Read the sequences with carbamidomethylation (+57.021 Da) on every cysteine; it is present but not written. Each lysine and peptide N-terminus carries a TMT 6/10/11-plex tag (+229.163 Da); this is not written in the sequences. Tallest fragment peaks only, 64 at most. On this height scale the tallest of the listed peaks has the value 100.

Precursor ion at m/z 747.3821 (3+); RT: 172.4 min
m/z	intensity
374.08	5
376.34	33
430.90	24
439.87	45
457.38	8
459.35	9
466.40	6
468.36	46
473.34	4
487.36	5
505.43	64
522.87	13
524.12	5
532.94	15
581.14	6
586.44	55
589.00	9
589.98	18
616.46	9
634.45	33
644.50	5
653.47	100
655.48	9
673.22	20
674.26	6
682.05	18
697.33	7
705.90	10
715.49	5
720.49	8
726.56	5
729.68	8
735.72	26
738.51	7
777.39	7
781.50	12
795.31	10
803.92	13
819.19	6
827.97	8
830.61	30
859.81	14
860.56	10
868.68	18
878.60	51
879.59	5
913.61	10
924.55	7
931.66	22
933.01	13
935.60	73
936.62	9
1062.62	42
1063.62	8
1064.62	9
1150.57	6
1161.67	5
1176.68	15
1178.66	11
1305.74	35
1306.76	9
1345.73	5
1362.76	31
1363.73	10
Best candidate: ENLPFTMNEGPFEEK - confident, 99%
Modified residues: only the fixed ones; Calculated mass: 2239.1237 Da; Precursor mass error: +0.4 ppm; Share of listed intensity explained: 82%; Backbone bonds with an ion: 12 of 14; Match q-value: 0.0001; Source protein: Centriolin (CNTRL, Q7Z7A1); Position in protein: 2205-2219; Taxon: Homo sapiens; Precursor neutral mass: 2239.124 Da; Residues the ladder does not order: E1-N2, P4-F5
Assignments: y1 = 376.34; y2 = 505.43; y3 = 634.45; y4 = 781.50; y5 = 878.60; y5²⁺ = 439.87; y6 = 935.60; y6²⁺ = 468.36; y7 = 1064.62; y7²⁺ = 532.94; y8 = 1178.66; y8²⁺ = 589.98; y10²⁺ = 705.90; y12²⁺ = 827.97; b2 = 473.34; b3 = 586.44; b5 = 830.61; b6 = 931.66; b6²⁺ = 466.40; b7 = 1062.62; b8 = 1176.68; b8²⁺ = 589.00; b9 = 1305.74; b9²⁺ = 653.47; b10 = 1362.76; b10²⁺ = 682.05; b12²⁺ = 803.92; b13²⁺ = 868.68; y2-H2O = 487.36; y3-H2O = 616.46; y5-H2O = 860.56; y8-NH3 = 1161.67; y12-H2O²⁺ = 819.19; b6-H2O = 913.61; b7-H2O²⁺ = 522.87; b9-H2O²⁺ = 644.50; b10-NH3 = 1345.73; y9²⁺ or a4 = 655.48; y5 13C = 879.59; y6 13C = 936.62; b7 13C = 1063.62; b9 13C = 1306.76; b10 13C = 1363.73

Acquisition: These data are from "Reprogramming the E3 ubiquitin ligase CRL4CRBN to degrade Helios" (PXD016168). The sample under study is from Homo sapiens. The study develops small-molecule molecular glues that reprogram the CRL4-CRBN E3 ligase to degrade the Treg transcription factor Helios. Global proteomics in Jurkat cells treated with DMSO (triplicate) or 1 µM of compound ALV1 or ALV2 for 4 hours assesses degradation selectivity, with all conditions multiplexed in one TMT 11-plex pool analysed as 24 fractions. Experimental condition: run type: fraction series; strain: Jurkat; material: cells; health: T-cell acute lymphoblastic leukemia cell line; time: 4 hours; tmt channels: vehicle (DMSO) x3, ALV1 1 µM, ALV2 1 µM; fraction: 21. The protein sample was treated with trypsin for digestion. Fragment spectra were generated by CID and measured on Orbitrap Fusion Lumos. Fragment masses are of low resolution, good to about 0.5 m/z.